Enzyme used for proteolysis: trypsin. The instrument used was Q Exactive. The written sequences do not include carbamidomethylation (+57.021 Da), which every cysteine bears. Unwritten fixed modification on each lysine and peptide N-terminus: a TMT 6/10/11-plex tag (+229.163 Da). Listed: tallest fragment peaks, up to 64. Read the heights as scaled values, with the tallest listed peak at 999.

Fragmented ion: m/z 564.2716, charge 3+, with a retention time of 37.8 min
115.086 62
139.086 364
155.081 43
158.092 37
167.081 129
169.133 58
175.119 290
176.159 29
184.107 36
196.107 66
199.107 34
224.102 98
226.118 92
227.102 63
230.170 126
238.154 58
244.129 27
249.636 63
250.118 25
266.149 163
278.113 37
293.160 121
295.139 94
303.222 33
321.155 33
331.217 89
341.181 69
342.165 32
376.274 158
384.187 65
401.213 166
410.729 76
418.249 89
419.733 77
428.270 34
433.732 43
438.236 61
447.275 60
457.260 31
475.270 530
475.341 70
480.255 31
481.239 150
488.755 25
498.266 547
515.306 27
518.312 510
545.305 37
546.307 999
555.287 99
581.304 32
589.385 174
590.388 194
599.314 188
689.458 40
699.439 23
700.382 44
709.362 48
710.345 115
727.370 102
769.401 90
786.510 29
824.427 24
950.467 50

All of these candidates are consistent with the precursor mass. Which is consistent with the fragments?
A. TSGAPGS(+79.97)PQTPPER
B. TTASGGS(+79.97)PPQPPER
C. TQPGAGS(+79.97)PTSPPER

Option A. Matched b and y ions: 12 for A, 5 for B and 5 for C.

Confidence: very high
Fragment assignments:
* 155.081 = int(PG)
* 158.092 = y1-NH3+
* 175.119 = y1+
* 199.107 = int(TP)
* 226.118 = int(PQ)
* 227.102 = int(PE)
* 230.170 = whole tag
* 249.636 = y4++
* 303.222 = a1+
* 331.217 = b1+
* 384.187 = y3-NH3+
* 401.213 = y3+
* 418.249 = b2+
* 447.275 = a3+
* 457.260 = b3-H2O+
* 475.270 = b3+
* 480.255 = y4-H2O+
* 481.239 = y4-NH3+
* 498.266 = y4+
* 518.312 = a4+
* 546.307 = b4+
* 581.304 = y5-H2O+
* 599.314 = y5+
* 700.382 = b6+
* 709.362 = y6-H2O+
* 710.345 = y6-NH3+
* 727.370 = y6+
* 769.401 = b7-H3PO4+
* 824.427 = y7+
* 950.467 = y9-H3PO4+